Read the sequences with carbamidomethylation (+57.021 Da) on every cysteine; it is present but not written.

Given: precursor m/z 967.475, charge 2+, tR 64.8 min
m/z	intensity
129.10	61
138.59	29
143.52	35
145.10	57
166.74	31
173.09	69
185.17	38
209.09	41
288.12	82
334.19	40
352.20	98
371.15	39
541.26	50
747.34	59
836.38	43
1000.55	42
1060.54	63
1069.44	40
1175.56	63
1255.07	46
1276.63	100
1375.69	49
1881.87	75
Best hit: TAVSEAVTN[+0.9840]SIIHGYENK
Confidence in the match: good, 90%
Runners-up: -
Formula: C83H132N22O31
Backbone bonds with an ion: 6 of 17
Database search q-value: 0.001
Observed mass: 1932.935 Da
Stretches of unproven order: T1-A2, V3-A6, S10-I12, H13-K18
Fragment ions:
m/z 129.10: y1-H2O
m/z 145.10: a2
m/z 173.09: b2
m/z 288.12: int(SEA)
m/z 541.26: b6-H2O
m/z 747.34: y6
m/z 1060.54: y9
m/z 1175.56: y10
m/z 1276.63: y11
m/z 1375.69: y12

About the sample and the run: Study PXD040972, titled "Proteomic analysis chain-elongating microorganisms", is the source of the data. Sample conditions: organism: Clostridium kluyveri-dominated enrichment culture; material: cell pellet; medium: mineral medium. Digestion was done with trypsin. The instrument in this experiment was Q Exactive; ions were fragmented by HCD.